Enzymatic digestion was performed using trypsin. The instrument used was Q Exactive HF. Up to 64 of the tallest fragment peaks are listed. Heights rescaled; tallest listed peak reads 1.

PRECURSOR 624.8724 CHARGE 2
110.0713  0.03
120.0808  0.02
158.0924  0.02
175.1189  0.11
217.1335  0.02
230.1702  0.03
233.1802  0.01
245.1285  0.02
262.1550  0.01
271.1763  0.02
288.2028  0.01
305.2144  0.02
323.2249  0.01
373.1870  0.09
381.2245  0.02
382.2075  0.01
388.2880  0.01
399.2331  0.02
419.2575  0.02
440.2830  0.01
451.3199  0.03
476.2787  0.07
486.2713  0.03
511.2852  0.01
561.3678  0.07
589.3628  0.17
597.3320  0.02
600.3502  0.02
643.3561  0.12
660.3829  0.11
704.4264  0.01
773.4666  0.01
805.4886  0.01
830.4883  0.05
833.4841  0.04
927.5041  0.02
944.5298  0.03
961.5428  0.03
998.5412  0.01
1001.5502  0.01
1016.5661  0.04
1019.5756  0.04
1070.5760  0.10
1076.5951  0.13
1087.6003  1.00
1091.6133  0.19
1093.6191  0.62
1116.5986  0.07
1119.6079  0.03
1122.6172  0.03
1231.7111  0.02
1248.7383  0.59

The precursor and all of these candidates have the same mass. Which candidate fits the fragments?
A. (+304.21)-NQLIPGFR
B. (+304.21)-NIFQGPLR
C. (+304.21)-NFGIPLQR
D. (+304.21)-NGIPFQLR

D

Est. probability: 0.99
Peak annotations: 1248.7383 is precursor, 589.3628 is b_3, 643.3561 is y_5-NH3, 660.3829 is y_5, 175.1189 is y_1, 373.1870 is internal PFQ, 476.2787 is b_2, 561.3678 is a_3, 830.4883 is y_7, 833.4841 is b_5, 486.2713 is internal IPFQ, 961.5428 is b_6, 419.2575 is b_1, 158.0924 is y_1-NH3, 399.2331 is y_3-NH3, 305.2144 is cleaved tag, 120.0808 is imm. F, 271.1763 is y_2-NH3, 773.4666 is y_6, 288.2028 is y_2, 805.4886 is a_5